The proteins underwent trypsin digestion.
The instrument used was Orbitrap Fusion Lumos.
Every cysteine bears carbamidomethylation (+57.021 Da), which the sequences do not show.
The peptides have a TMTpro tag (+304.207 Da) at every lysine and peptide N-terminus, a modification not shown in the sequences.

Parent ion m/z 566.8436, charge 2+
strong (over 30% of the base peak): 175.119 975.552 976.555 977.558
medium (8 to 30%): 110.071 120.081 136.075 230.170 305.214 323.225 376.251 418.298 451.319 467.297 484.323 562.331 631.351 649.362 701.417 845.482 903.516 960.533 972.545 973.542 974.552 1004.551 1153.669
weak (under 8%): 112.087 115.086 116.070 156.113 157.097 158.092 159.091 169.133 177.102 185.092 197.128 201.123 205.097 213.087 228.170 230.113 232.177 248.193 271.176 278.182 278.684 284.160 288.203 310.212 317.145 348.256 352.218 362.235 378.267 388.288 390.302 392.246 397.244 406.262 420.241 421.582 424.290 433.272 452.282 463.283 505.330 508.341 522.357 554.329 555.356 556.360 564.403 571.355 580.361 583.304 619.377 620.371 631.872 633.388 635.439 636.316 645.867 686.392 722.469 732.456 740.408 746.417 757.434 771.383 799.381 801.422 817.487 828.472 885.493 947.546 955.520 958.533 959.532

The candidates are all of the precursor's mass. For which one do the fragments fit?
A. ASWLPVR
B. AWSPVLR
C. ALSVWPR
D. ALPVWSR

B - AWSPVLR.

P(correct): 0.99
Interpreted peaks: 175.119 [y1] | 649.362 [b3] | 305.214 [whole tag] | 376.251 [b1] | 467.297 [y4-NH3] | 631.351 [b3-H2O] | 484.323 [y4] | 562.331 [b2] | 845.482 [b5] | 271.176 [y2-NH3] | 159.091 [imm W] | 757.434 [y6] | 554.329 [y5-NH3] | 158.092 [y1-NH3] | 571.355 [y5] | 348.256 [a1] | 284.160 [SPV internal] | 288.203 [y2] | 817.487 [a5] | 310.212 [PVL internal] | 112.087 [imm R-NH3] | 397.244 [SPVL internal] | 740.408 [y6-NH3] | 746.417 [b4]